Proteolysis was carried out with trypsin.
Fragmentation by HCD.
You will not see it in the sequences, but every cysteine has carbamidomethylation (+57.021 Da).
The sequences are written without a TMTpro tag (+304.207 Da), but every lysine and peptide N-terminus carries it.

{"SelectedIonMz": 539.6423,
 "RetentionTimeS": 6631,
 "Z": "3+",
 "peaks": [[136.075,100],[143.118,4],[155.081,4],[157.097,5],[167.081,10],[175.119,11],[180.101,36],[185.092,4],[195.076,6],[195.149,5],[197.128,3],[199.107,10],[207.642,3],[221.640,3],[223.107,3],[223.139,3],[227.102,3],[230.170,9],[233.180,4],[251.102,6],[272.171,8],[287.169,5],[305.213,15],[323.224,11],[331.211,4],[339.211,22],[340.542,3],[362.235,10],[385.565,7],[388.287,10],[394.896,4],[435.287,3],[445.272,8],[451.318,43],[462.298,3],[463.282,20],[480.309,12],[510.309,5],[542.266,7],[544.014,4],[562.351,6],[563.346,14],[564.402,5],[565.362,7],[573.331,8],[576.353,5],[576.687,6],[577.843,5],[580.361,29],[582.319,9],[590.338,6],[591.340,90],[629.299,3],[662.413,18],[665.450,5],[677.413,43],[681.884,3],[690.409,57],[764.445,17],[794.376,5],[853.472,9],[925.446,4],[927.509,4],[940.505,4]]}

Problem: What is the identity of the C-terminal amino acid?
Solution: K, that is, lysine.

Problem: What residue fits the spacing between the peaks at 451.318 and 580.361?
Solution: The separation is 129.043, consistent with glutamate (E) at residue mass 129.043.

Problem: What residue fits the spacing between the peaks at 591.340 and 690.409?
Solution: The interval measures 99.069 and matches valine (V), residue mass 99.068.

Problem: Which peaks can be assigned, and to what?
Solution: immonium Y (136.075) | b3 (591.340) | b4 (690.409) | y3 (677.413) | y1 (451.318) | y2 (580.361) | y3(2+) (339.211) | b2 (463.282) | a4 (662.413) | y4 (764.445) | cleaved tag (305.213) | a3 (563.346) | b1 (362.235) | int. SP-H2O (167.081) | int. PE-CO (199.107) | b5 (853.472) | b2-H2O (445.272) | b3-H2O (573.331) | y2-H2O (562.351) | int. YS (251.102) | int. SP-CO (157.097) | b6 (940.505) | int. SP (185.092) | y5 (927.509) | int. PE (227.102) | a2 (435.287) | int. YS-CO (223.107)

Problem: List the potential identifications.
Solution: GTQVYSPEK (near certain, 99%)